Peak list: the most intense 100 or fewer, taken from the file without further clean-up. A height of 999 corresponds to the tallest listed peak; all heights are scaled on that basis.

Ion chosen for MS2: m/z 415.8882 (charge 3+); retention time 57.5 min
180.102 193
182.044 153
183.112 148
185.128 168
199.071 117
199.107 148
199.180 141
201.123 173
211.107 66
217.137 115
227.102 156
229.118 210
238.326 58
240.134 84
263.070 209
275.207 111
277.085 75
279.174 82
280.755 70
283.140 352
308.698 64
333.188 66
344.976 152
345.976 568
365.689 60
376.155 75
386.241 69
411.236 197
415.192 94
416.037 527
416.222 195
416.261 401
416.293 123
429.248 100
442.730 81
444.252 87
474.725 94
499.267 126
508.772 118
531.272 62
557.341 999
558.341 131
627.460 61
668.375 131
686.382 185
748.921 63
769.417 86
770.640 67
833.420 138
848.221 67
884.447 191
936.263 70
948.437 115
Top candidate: ALLDM[Oxidation]EPGQKK
Assignment confidence: confident, 99%
Molecular formula: C53H92N14O18S | Calculated mass: 1244.6435 Da | Error: -0.6 ppm | Share of listed intensity explained: 40% | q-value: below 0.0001 | Species: Chlorobaculum tepidum
Ion assignments: 185.128: b2 | 275.207: y2 | 279.174: y5²⁺ | 283.140: int PGQ | 376.155: int LDM[Oxidation] | 386.241: y3-NH3 | 411.236: int PGQK | 442.730: y8-CH4SO²⁺ | 474.725: y8²⁺ | 499.267: y9-CH4SO²⁺ | 531.272: y9²⁺ | 557.341: y5 | 558.341: y5 M+1 | 668.375: y6-H2O | 686.382: y6 | 769.417: y7-CH4SO | 833.420: y7 | 884.447: y8-CH4SO | 948.437: y8

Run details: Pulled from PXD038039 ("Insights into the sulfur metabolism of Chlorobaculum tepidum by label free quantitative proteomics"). Derived from Chlorobaculum tepidum TLS. The digesting enzyme was trypsin. Dissociation method: HCD.